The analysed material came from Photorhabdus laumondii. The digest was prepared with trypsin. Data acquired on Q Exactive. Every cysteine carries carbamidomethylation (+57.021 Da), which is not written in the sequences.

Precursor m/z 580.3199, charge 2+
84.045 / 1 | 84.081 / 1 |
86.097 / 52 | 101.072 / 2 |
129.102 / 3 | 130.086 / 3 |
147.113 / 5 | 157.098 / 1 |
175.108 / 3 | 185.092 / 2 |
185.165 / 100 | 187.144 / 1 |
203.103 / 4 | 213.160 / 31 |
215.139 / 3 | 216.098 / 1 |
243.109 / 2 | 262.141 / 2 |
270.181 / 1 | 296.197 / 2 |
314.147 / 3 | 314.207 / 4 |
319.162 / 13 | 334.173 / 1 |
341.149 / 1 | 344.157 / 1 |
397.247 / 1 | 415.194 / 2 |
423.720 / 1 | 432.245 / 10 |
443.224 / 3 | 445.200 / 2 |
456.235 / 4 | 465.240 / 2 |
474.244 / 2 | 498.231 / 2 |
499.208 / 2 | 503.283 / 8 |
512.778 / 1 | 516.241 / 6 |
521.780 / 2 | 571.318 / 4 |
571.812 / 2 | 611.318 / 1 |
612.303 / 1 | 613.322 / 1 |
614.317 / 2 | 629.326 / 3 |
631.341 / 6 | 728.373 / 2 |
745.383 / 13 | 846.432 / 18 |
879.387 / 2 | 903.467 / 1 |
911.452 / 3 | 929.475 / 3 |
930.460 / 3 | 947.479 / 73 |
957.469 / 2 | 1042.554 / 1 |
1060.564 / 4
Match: VITTNQAIGDK [99%]
PTMs: none; Monoisotopic mass: 1158.6245 Da; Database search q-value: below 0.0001; Protein: Efflux RND transporter periplasmic adaptor subunit (GPY51_11165, A0A6L9JMP3); Taxon: Photorhabdus laumondii
Peaks accounted for: 84.045 (Q-NH3 immonium); 84.081 (K-NH3 immonium); 86.097 (L/I immonium); 101.072 (Q immonium); 129.102 (y1-H2O); 130.086 (y1-NH3); 147.113 (y1); 175.108 (internal TT-CO); 185.092 (internal TT-H2O); 185.165 (a2); 187.144 (internal IT-CO); 203.103 (internal TT); 213.160 (b2); 215.139 (internal IT); 216.098 (internal TN); 243.109 (internal NQ); 262.141 (y2); 296.197 (b3-H2O); 314.147 (internal NQA); 314.207 (b3); 319.162 (y3); 344.157 (internal TNQ); 397.247 (b4-H2O); 415.194 (internal TNQA); 423.720 (y8++); 432.245 (y4); 445.200 (internal TTNQ); 465.240 (y9-H2O++); 474.244 (y9++); 503.283 (y5); 521.780 (y10-H2O++); 571.318 (p-H2O++); 571.812 (p-NH3++); 614.317 (y6-NH3); 631.341 (y6); 745.383 (y7); 846.432 (y8); 929.475 (y9-H2O); 930.460 (y9-NH3); 947.479 (y9); 1042.554 (y10-H2O); 1060.564 (y10)